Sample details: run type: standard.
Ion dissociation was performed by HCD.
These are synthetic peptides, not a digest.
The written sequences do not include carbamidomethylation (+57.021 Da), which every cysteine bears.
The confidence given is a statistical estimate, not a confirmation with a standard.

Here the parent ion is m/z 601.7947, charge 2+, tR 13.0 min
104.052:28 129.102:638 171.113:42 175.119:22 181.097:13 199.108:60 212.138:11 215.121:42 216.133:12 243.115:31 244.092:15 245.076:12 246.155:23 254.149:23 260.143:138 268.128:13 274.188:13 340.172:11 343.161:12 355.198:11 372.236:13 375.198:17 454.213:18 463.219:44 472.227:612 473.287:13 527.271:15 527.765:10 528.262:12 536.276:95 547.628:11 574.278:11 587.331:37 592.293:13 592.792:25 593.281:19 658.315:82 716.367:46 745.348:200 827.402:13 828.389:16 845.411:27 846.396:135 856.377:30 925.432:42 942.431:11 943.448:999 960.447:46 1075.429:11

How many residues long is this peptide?
11 residues.

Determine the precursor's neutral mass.
By the relation M = (m/z − 1.00728) × 2, M is 1201.575 Da.

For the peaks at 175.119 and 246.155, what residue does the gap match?
The spacing of 71.036 matches alanine (A), whose residue mass is 71.037.

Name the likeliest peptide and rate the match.
MKPTSGPEEAR (99%)

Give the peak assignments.
  104.052 imm(M)
  171.113 internal PT-CO
  175.119 y1
  181.097 internal PT-H2O
  199.108 internal PT
  243.115 b2-NH3
  246.155 y2
  260.143 b2
  340.172 b3-NH3
  343.161 internal PTSG
  375.198 y3
  463.219 y9-H2O^2
  472.227 y9^2
  527.765 y10-NH3^2
  528.262 y10-NH3^2 isotope
  536.276 y10^2
  592.792 prec-H2O^2
  593.281 prec-NH3^2
  658.315 y6
  745.348 y7
  828.389 b8
  846.396 y8
  925.432 y9-H2O
  943.448 y9

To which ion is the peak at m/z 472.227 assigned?
What appears at m/z 472.227 is y9^2, namely the last 9 residues (PTSGPEEAR), charge 2+.

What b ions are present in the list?
b2 and b8.